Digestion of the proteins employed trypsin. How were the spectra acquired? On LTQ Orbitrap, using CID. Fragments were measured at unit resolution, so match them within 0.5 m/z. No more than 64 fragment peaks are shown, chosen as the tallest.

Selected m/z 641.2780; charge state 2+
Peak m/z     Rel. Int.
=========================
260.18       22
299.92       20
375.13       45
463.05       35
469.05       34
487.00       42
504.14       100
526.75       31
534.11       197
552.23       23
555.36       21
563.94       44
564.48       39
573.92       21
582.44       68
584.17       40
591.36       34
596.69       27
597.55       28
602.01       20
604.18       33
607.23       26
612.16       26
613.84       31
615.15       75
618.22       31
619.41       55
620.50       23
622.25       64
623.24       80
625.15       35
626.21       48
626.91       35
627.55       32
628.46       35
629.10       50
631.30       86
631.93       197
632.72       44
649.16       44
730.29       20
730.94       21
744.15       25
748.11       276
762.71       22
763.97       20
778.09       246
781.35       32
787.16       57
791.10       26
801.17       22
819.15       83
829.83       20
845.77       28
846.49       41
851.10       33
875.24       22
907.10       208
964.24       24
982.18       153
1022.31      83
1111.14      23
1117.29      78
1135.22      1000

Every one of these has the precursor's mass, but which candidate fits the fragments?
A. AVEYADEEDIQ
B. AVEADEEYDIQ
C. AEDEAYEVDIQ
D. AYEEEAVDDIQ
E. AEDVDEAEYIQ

A
How many b and y ions does each candidate match? 15 for A, 10 for B, 5 for C, 6 for D and 6 for E.

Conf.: firm, 99%
Ions assigned:
y2: 260.18
b3: 299.92
y3: 375.13
b4: 463.05
y4-NH3: 487.00
y4: 504.14
b5: 534.11
y5-H2O: 615.15
b6-H2O: 631.30
parent-H2O(2+): 631.93
b6: 649.16
y6: 748.11
b7: 778.09
y7-H2O: 801.17
y7: 819.15
b8: 907.10
y8-H2O: 964.24
y8: 982.18
b9: 1022.31
y9: 1111.14
b10-H2O: 1117.29
b10: 1135.22